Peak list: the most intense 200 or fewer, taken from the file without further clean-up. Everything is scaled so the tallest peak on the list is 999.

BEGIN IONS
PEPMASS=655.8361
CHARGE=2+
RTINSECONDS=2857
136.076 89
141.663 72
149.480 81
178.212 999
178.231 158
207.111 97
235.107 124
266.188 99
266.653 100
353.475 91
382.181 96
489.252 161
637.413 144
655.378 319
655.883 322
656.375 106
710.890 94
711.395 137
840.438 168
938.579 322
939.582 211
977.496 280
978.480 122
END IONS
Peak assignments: 711.40 -> y4 | 840.44 -> y5 | 977.50 -> y6 | 489.25 -> y6++ | 235.11 -> b2 | 207.11 -> a2 | 136.08 -> Imm-Y
First choice: AYVHEFK(gg)FR
ID confidence: 99%
PTMs: a diglycine remnant of ubiquitin on K7
Molecular formula: C62H87N17O15
Calculated mass: 1309.6568 Da
Mass error: +0.7 ppm
Explained intensity: 24%
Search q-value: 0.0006
Organism: Homo sapiens
Neutral mass: 1309.658 Da

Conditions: The sample was taken from Homo sapiens. Conditions of this sample: strain: HEK293T; material: cells; genotype: mysterin RING finger mutant (H4014N) overexpression; extract: K-ε-GG ubiquitin remnant peptide enrichment. The protease used was trypsin. Mass spectrometer Orbitrap Fusion Lumos, fragmentation HCD.